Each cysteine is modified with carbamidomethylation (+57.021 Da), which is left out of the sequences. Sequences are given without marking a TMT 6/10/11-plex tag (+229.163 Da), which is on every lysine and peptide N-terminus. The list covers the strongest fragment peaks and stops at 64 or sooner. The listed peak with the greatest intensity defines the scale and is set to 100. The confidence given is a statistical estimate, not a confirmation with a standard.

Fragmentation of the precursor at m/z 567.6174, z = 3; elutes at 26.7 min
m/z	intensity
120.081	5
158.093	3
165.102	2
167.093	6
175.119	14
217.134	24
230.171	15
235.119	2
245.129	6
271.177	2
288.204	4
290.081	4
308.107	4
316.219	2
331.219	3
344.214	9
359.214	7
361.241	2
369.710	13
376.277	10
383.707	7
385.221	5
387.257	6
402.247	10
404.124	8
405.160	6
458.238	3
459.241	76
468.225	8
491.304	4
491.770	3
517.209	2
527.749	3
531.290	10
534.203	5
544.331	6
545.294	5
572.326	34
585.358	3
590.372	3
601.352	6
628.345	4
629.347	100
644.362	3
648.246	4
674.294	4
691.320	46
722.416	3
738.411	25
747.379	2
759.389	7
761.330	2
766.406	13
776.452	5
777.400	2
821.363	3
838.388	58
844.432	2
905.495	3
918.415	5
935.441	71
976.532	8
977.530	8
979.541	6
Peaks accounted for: y1 = 175.12; y2 = 288.20; y3 = 402.25; y4 = 531.29; y5 = 691.32; y6 = 838.39; y7 = 935.44; y7++ = 468.23; b1 = 344.21; b2 = 459.24; b3 = 572.33; b4 = 629.35; b5 = 766.41; b5++ = 383.71; y1-NH3 = 158.09; y2-NH3 = 271.18; y3-NH3 = 385.22; y5-NH3 = 674.29; y6-NH3 = 821.36; y7-NH3 = 918.42; y8-H2O++ = 527.75; a1 = 316.22; a3 = 544.33; a4 = 601.35; a5 = 738.41; internal PF-CO = 217.13; internal HP = 235.12; internal PF = 245.13; internal CE = 290.08; internal FC = 308.11; internal CEN = 404.12; internal PFC = 405.16; internal CENL = 517.21; internal PFCE = 534.20; internal PFCEN = 648.25; internal PFCENL = 761.33; imm. F = 120.08; whole tag = 230.17
Ranking:
1. NDLGHPFCENLR (prob. 99%)
Modified residues: only the fixed ones
Mass error: +0.0 ppm
Matched intensity: 83%
Bonds covered: 11 of 11
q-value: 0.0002

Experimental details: The sample analysed here came from Rattus norvegicus. Experimental condition: material: whole brain. Digestion: trypsin. The peptide ions were fragmented by HCD; the mass spectrometer was Orbitrap Fusion.